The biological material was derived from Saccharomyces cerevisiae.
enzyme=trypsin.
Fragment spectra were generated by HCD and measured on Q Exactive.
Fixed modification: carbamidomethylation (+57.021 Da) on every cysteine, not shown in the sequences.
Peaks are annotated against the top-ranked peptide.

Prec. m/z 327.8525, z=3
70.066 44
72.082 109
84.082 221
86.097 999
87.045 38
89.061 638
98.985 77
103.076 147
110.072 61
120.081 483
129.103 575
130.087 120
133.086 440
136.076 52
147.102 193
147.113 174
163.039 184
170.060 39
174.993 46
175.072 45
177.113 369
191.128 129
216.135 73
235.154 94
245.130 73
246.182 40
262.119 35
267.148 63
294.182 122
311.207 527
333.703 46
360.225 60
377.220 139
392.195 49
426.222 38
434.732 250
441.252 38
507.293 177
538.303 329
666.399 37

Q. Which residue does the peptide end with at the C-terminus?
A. Lysine, K.

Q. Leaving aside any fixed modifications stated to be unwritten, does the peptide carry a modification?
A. Negative.

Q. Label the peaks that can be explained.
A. 86.097 Imm-L/I | 129.103 y1-18 | 120.081 Imm-F | 538.303 y4 | 434.732 y7^2+ | 84.082 Imm-K-17 | 147.113 y1 | 377.220 y6^2+ | 294.182 y2 | 130.087 y1-17 | 392.195 int. PFF | 333.703 y5^2+ | 70.066 Imm-P | 426.222 y7-17^2+ | 441.252 y3 | 666.399 y5

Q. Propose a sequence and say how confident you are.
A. LDSKPFFK (0.99)

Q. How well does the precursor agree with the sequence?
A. Referenced to the computed m/z of 327.8516, the error is +2.6 ppm.

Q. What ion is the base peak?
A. The peak at m/z 86.097 is Imm-L/I: the immonium ion of leucine or isoleucine.

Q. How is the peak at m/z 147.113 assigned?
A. The signal at m/z 147.113 is annotated y1: the last residue (K), charge 1+.